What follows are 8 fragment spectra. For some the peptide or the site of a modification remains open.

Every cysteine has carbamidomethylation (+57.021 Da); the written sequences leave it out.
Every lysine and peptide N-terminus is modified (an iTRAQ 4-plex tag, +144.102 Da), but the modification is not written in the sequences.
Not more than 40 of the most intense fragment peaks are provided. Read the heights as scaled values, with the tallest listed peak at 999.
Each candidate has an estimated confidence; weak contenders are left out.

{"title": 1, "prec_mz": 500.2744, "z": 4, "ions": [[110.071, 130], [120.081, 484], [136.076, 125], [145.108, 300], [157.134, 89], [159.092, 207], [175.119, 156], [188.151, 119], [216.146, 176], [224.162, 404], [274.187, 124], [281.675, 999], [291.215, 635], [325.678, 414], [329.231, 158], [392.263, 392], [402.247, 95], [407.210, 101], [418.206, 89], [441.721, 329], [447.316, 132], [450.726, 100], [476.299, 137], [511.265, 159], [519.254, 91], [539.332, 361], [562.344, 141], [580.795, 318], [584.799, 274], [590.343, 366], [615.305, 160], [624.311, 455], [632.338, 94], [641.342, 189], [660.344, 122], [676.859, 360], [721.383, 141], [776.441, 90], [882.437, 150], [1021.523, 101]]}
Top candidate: VFEGN[+0.9840]RPTNSIVFTK (35%); VFEGNRPTN[+0.9840]SIVFTK (25%)
Matched peaks (best match): 291.22 is y1 +K, 392.26 is y2 +T, 539.33 is y3 +F, 580.80 is b9^2, 624.31 is b10^2 +S, 274.19 is y1-NH3, 615.31 is b10-H2O^2, 721.38 is b12-H2O^2, 120.08 is imm(F), 145.11 is tag ion

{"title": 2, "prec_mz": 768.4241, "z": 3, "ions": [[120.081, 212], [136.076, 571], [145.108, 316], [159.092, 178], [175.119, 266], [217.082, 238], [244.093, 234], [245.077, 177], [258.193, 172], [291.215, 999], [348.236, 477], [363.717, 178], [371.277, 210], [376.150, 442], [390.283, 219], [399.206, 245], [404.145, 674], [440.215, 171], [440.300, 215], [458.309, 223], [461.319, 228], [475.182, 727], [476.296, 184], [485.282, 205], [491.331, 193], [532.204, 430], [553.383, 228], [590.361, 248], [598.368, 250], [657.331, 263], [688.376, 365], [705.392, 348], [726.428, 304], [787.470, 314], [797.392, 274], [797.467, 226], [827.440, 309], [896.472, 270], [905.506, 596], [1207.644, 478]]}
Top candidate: GLP[+15.9949]GIAGALGEP[+15.9949]GPLGISGPP[+15.9949]GAR (35%)
Matched peaks: 175.12 is y1 +R, 657.33 is y7, 827.44 is y9 +GI, 1207.64 is y13, 485.28 is b4, 598.37 is b5 +I, 726.43 is b7 +AG, 797.47 is b8 +A, 145.11 is tag ion

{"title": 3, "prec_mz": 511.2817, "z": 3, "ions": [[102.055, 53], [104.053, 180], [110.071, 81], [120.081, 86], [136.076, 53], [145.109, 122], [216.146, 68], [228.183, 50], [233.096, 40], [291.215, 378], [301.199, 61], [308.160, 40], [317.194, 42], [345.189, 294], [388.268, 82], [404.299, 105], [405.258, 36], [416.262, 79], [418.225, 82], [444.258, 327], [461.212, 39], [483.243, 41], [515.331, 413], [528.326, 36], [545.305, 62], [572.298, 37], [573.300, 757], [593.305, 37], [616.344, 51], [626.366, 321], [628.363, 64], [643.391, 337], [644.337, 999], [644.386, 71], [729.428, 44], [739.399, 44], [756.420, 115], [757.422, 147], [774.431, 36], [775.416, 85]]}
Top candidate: AEVEAIMEQ[-17.0265]LK (75%)
Matched peaks: 291.22 is y1 +K, 404.30 is y2 +L, 515.33 is y3 +Q[-17.0265], 775.42 is y5 +ME, 216.15 is b1 +A, 345.19 is b2 +E, 444.26 is b3 +V, 573.30 is b4 +E, 644.34 is b5 +A, 757.42 is b6 +I, 626.37 is y4-H2O, 317.19 is a2, 416.26 is a3, 545.31 is a4, 616.34 is a5, 729.43 is a6, 102.06 is imm(E), 104.05 is imm(M), 145.11 is tag ion

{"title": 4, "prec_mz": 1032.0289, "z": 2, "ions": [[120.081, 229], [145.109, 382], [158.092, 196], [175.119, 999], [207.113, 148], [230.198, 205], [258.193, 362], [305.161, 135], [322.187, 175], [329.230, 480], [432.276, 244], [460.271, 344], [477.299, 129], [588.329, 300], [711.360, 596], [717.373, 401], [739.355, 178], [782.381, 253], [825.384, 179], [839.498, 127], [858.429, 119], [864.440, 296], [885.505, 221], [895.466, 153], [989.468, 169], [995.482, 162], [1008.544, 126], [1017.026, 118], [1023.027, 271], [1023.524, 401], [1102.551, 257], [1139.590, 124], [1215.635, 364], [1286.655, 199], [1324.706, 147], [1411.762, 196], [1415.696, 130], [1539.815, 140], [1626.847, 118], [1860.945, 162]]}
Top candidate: LAMQEFMILPVGASSFR with a sodium ion in place of a proton (+21.982 Da) (unlocalised) (40%)
Matched peaks: 175.12 is y1 +R, 322.19 is y2 +F, 1324.71 is y12, 258.19 is b1 +L, 329.23 is b2 +A, 460.27 is b3 +M, 588.33 is b4 +Q, 739.36 is b5 +E[+21.9819], 158.09 is y1-NH3, 305.16 is y2-NH3, 230.20 is a1, 432.28 is a3, 711.36 is a5, 1023.03 is p-H2O^2, 1023.52 is p-NH3^2, 120.08 is imm(F), 145.11 is tag ion

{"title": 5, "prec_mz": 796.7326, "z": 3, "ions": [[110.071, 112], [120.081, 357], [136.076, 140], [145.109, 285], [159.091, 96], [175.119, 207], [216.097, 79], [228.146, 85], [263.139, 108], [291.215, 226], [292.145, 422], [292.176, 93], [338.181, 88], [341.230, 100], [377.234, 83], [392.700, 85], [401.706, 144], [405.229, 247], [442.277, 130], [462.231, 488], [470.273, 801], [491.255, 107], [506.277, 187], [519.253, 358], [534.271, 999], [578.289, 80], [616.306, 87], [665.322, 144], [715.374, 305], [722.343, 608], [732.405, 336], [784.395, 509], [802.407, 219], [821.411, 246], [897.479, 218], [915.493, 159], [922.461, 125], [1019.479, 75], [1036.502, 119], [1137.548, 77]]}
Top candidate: TTN[+0.9840]GPVSLFSTTNTVGSSGTTGR with an M+1 precursor (90%)
Matched peaks: 175.12 is y1 +R, 491.26 is y5, 578.29 is y6 +S, 665.32 is y7 +S, 722.34 is y8 +G, 821.41 is y9 +V, 922.46 is y10 +T, 1036.50 is y11 +N, 1137.55 is y12 +T, 462.23 is b3 +TTN[+0.9840], 519.25 is b4 +G, 616.31 is b5 +P, 715.37 is b6 +V, 802.41 is b7 +S, 915.49 is b8 +L, 1019.48 is y11-NH3, 784.40 is b7-H2O, 897.48 is b8-H2O, 216.10 is int TN, 120.08 is imm(F), 145.11 is tag ion

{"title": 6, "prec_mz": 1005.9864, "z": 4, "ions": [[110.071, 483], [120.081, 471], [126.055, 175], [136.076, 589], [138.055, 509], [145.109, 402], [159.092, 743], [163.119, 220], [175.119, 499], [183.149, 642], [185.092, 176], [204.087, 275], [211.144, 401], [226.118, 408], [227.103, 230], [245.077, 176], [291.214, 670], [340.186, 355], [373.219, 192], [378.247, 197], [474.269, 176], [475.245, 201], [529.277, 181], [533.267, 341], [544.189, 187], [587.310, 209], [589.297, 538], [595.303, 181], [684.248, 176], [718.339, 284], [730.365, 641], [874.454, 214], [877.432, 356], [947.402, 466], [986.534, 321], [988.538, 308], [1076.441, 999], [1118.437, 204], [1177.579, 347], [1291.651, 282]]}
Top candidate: VTEDENDEPIEIPSEDDGTVLLSTVTAQFPGACGLR with an M+2 precursor (90%)
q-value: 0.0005
Matched peaks: 175.12 is y1 +R, 730.37 is y7, 877.43 is y8 +F, 1177.58 is y11 +TAQ, 474.27 is b3 +VTE, 589.30 is b4 +D, 718.34 is b5 +E, 947.40 is b7 +ND, 1076.44 is b8 +E, 226.12 is int PGA, 340.19 is int EPI, 544.19 is int PSEDD, 120.08 is imm(F), 145.11 is tag ion

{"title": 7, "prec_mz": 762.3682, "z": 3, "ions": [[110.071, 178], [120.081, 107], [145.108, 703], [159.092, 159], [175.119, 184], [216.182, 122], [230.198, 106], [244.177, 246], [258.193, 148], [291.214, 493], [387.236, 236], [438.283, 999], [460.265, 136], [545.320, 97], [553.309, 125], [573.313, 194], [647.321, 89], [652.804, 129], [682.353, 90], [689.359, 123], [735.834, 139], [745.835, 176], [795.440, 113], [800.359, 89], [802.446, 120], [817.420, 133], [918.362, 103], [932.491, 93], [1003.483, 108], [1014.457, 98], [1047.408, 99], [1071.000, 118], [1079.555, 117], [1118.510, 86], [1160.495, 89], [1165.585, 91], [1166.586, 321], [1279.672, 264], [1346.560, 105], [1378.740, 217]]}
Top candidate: IEWLESHQDADIEDFK and a sodium ion in place of a proton (+21.982 Da), position not fixed by the fragments (90%)
Matched peaks: 291.21 is y1 +K, 438.28 is y2 +F, 553.31 is y3 +D, 682.35 is y4 +E, 795.44 is y5 +I, 1118.51 is y8 +D[+21.9819]AD, 735.83 is y11^2 +SHQ, 800.36 is y12^2 +E, 1014.46 is y15^2 +EWL, 258.19 is b1 +I, 387.24 is b2 +E, 573.31 is b3 +W, 652.80 is b9^2, 745.84 is b11^2 +AD, 230.20 is a1, 545.32 is a3, 110.07 is imm(H), 120.08 is imm(F), 159.09 is imm(W), 145.11 is tag ion

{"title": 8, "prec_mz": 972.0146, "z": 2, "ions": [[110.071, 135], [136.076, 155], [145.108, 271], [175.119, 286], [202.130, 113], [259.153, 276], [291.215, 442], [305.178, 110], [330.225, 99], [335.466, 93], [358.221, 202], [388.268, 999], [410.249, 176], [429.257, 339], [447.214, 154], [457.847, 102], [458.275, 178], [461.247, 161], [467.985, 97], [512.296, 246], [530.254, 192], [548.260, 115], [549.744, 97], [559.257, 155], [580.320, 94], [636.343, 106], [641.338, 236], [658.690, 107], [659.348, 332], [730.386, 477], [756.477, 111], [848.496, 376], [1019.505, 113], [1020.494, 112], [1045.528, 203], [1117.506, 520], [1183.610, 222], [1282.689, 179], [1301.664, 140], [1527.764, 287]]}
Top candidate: GMNTLVGYDLVPEPK with a sodium ion in place of a proton (+21.982 Da); the site is not settled (90%)
Matched peaks: 291.22 is y1 +K, 388.27 is y2 +P, 636.34 is y4 +PE[+21.9819], 848.50 is y6 +LV, 1183.61 is y9 +GYD, 1282.69 is y10 +V, 202.13 is b1 +G, 447.21 is b3 +MN, 548.26 is b4 +T, 530.25 is b4-H2O, 305.18 is a2, 136.08 is imm(Y), 145.11 is tag ion

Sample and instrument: The biological source of the sample is Mus musculus. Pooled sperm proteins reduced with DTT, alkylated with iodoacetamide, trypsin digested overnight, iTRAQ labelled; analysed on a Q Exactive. Recorded for this sample: material: sperm; itraq mix: Cmtm4 knockout and wild type. The enzyme used for digestion was trypsin. The instrument was Q Exactive.